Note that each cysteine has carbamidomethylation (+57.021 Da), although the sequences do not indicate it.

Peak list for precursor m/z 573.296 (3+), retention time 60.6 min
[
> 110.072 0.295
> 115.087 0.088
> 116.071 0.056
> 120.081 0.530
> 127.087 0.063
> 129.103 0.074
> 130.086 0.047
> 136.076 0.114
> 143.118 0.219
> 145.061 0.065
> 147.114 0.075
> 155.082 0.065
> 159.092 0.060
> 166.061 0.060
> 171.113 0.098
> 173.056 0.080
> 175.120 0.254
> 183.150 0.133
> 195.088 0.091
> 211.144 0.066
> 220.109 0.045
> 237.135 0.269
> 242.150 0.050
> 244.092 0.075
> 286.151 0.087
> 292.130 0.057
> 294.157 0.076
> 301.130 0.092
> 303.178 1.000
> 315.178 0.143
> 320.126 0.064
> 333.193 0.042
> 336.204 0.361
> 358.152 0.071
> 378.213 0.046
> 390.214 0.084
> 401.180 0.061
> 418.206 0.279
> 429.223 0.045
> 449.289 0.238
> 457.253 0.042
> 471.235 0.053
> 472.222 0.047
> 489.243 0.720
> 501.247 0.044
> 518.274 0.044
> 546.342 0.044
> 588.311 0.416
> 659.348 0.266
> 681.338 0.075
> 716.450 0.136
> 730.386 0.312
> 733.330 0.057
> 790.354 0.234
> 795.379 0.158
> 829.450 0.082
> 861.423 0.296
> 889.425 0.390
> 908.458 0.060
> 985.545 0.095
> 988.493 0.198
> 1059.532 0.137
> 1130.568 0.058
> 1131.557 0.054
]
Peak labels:
175.120: y1
303.178: y3
418.206: y4
489.243: y5
588.311: y6
659.348: y7
730.386: y8
829.450: y9
985.545: y11
173.056: b2
320.126: b3
733.330: b6
790.354: b7
889.425: b8
988.493: b9
1059.532: b10
1130.568: b11
286.151: y3-NH3
401.180: y4-NH3
471.235: y5-H2O
145.061: a2
292.130: a3
861.423: a8
143.118: int VA-CO
171.113: int VA
195.088: int HG
242.150: int VAA
244.092: int ADG
294.157: int HGV
301.130: int YH
358.152: int YHG
110.072: imm(H)
120.081: imm(F)
136.076: imm(Y)
Potential peptides:
- N[+0.9840]GFLYHGVVAAVADGAR (prob. 0.98)
Modified residues: deamidation on N1 | Protein match: Large ribosomal subunit protein uL18 (rplR, A0A0B7H2R4) | Order taken from the database: N1-G2, L4-H6, G15-A16

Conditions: Recorded for this sample: material: cell pellet. The proteins underwent trypsin digestion. These spectra were measured on Q Exactive.